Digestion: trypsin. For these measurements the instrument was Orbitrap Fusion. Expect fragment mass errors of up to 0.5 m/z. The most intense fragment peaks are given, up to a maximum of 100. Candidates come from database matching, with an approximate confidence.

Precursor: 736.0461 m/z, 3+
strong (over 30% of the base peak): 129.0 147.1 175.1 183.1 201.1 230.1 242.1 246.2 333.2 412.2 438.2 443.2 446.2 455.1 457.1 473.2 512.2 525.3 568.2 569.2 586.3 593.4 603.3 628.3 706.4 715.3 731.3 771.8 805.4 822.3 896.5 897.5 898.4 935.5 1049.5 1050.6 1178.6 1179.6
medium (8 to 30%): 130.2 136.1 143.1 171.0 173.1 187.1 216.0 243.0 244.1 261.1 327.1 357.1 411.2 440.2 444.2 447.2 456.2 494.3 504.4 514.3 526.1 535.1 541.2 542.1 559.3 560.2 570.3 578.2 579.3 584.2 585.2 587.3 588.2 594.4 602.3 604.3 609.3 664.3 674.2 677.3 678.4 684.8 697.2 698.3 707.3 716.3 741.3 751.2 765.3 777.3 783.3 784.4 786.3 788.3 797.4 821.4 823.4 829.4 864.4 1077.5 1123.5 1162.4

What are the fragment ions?
  147.1 y1 +K
  246.2 y2 +V
  333.2 y3 +S
  446.2 y4 +L
  593.4 y5 +F
  706.4 y6 +I
  821.4 y7 +D
  935.5 y8 +N
  1049.5 y9 +N
  525.3 y9^2
  1178.6 y10 +E
  242.1 b2 +IQ
  586.3 b6
  715.3 b7 +E
  129.0 y1-H2O
  512.2 b5-NH3
  568.2 b6-H2O
  569.2 b6-NH3
  698.3 b7-NH3
  897.5 b9-H2O
  594.4 y5 isotope
  716.3 b7 isotope
  898.4 b9-H2O isotope

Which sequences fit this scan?
IQGTEGEISIENNDIFLSVK (confidence 0.99)